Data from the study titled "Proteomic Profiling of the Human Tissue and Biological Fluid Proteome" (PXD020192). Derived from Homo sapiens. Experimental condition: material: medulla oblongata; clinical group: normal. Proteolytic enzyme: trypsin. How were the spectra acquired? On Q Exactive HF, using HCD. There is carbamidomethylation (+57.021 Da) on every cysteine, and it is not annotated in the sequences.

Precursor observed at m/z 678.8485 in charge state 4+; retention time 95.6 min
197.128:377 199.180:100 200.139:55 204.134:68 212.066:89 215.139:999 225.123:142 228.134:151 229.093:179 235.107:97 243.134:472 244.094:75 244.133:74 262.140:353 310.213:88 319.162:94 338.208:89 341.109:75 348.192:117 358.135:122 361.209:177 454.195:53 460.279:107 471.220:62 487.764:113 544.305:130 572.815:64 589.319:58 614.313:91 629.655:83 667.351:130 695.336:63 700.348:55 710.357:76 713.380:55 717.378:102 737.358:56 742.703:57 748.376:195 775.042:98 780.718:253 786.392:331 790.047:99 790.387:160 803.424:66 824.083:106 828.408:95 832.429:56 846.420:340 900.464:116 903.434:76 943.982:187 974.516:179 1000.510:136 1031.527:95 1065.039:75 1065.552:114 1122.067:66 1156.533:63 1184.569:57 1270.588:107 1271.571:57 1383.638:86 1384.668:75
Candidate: LENLNEAIEEDIVQSVLRPTNCR
Posterior probability: 90%
Mods: only the fixed ones
Formula: C113H190N34O41S
Monoisotopic mass: 2711.3548 Da
Error: +3.7 ppm
Share of listed intensity explained: 32%
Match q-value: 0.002
Taxon: Homo sapiens
Precursor neutral mass: 2711.365 Da
Stretches of unproven order: L1-E2, N3-L4, A7-D11, V13-R23
Interpreted peaks:
215.14 → a2
225.12 → b2-H2O
243.13 → b2
471.22 → int. ENLN
667.35 → y17+++
695.34 → b6-H2O
710.36 → y18+++
713.38 → y12-NH3++
748.38 → y19+++
824.08 → y21+++
1000.51 → y17++
1065.04 → y18++
1122.07 → y19++
1270.59 → b11
1383.64 → b12